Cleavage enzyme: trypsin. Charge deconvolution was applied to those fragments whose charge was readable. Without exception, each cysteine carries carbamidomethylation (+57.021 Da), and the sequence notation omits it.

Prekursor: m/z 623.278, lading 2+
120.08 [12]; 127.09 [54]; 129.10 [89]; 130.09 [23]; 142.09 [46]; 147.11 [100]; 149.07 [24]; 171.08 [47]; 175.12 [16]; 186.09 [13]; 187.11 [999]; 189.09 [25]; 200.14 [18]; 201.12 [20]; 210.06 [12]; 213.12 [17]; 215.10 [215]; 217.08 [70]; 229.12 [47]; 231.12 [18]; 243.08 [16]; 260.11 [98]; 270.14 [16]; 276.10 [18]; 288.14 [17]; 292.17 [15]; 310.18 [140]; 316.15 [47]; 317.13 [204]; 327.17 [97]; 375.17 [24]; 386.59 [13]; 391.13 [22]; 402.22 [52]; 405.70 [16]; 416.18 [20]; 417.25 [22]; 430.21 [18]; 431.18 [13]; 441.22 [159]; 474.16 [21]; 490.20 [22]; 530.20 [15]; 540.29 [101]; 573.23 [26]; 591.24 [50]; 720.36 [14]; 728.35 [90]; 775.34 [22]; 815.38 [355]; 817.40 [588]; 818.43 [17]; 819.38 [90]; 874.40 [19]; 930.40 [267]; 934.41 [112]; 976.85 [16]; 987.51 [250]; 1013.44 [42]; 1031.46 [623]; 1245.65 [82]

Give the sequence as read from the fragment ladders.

For precursor m/z 623.278 and charge 2+: neutral mass 1244.541 Da.

y ions: C-terminus first, starting mass water plus a proton (19.018):
y1 147.11: +128.09 = K
y2 310.18: +163.07 = Y
y3 441.22: +131.04 = M
y4 540.29: +99.07 = V
y6 728.35: +188.06 = a gap that may be G + M, or S + T (this step gives no order)
y7 815.38: +87.03 = S
y8 930.40: +115.02 = D
y9 1031.46: +101.06 = T
Delta mass, final y ion to intact peptide (MH+): 214.09 = a gap that may be D + V (this step gives no order)

Start at 1.007 (a proton) and follow the b series from the N-terminus:
b2 215.10: +214.09 = a gap that may be D + V (this step gives no order)
b3 316.15: +101.05 = T
b4 431.18: +115.03 = D

Combined: <gap 214.09>TDS<gap 188.06>VMYK. These steps give only the mass of each gap.

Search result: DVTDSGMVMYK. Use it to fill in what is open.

214.09 Da is DV, whose residues add up to 214.095.
188.06 Da is GM, whose residues add up to 188.062.
The peptide's calculated mass is 1244.542 Da.

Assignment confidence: high, 99%
Explained peaks: {"y1-18": 129.10, "y1-17": 130.09, "y1": 147.11, "a2": 187.11, "TD-28 internal": 189.09, "VT internal": 201.12, "b2": 215.10, "TD internal": 217.08, "MV internal": 231.12, "SGM internal": 276.10, "GMV internal": 288.14, "y2": 310.18, "b3": 316.15, "SGMV internal": 375.17, "DSGM internal": 391.13, "b4": 431.18, "y3": 441.22, "y4": 540.29, "y6": 728.35, "y7": 815.38, "y8": 930.40, "y9-18": 1013.44, "y9": 1031.46}